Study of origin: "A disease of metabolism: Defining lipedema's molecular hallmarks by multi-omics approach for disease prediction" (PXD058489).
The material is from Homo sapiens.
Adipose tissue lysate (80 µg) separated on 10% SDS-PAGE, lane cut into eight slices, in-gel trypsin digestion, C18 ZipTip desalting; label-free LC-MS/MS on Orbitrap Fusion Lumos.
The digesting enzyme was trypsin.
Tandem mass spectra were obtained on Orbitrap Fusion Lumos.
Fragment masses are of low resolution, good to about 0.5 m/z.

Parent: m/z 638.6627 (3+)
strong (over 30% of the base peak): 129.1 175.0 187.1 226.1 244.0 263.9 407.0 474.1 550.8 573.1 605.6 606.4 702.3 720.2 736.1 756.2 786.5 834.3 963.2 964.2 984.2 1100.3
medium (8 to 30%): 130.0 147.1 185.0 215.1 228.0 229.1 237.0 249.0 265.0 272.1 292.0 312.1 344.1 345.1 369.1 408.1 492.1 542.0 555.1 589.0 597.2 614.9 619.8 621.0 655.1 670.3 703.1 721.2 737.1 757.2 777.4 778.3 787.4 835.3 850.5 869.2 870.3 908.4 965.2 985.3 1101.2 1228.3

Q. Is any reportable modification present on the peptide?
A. Modifications to report: none.

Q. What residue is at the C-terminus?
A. Arginine [R].

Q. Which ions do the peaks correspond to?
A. [(175.0, "y1"), (187.1, "a2"), (215.1, "b2"), (228.0, "y2-H2O"), (345.1, "y3"), (474.1, "y4"), (550.8, "y9++"), (555.1, "y5-H2O"), (573.1, "y5"), (614.9, "y10++"), (670.3, "y11-H2O++"), (720.2, "y6"), (721.2, "y6 13C"), (736.1, "y12++"), (786.5, "y13++"), (834.3, "y7"), (835.3, "y7 13C"), (850.5, "y14++"), (908.4, "y15++"), (963.2, "y8"), (964.2, "y8 13C"), (1100.3, "y9"), (1101.2, "y9 13C"), (1228.3, "y10")]

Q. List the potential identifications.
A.
1. VDKTLEQHENFVEVAR | 99%

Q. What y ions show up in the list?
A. y1, y3, y4, y5, y6, y7, y8, y9, y10, y12, y13, y14 and y15.

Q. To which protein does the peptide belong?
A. Ankyrin-1 (ANK1, P16157), residues 1266 to 1281.